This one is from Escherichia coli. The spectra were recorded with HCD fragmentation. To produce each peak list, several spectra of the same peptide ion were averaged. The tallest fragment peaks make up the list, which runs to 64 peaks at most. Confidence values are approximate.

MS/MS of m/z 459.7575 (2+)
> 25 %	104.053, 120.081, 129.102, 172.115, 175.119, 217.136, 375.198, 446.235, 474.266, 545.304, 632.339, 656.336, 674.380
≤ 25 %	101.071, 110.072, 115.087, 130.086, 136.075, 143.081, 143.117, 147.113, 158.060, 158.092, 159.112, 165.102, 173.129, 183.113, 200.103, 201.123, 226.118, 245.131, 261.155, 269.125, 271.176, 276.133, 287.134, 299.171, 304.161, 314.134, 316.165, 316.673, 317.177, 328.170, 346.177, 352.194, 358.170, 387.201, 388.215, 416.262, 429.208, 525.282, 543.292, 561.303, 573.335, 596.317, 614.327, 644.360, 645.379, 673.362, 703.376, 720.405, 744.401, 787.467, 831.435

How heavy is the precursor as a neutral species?
M = (m/z − 1.00728) × 2 = 917.500 Da.

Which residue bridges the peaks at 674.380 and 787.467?
Observed difference: 113.087. Matching residue: leucine or isoleucine (L/I). Residue mass: 113.084.

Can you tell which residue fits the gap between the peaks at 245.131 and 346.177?
The separation is 101.046, consistent with threonine (T) at residue mass 101.048.

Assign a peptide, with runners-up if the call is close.
  MITVVGGNK (prob. 99%)

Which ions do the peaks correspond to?
- y_1, 147.113
- y_2, 261.155
- y_4, 375.198
- y_5, 474.266
- y_6, 573.335
- y_7, 674.380
- y_8, 787.467
- b_2, 245.131
- b_3, 346.177
- y_1-H2O, 129.102
- y_1-NH3, 130.086
- y_4-NH3, 358.170
- b_3-H2O, 328.170
- a_2, 217.136
- imm(M), 104.053

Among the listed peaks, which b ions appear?
b2 and b3.

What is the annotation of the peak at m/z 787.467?
You are looking at y_8 at m/z 787.467, which corresponds to the last 8 residues (ITVVGGNK), charge 1+.

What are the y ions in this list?
y1, y2, y4, y5, y6, y7 and y8.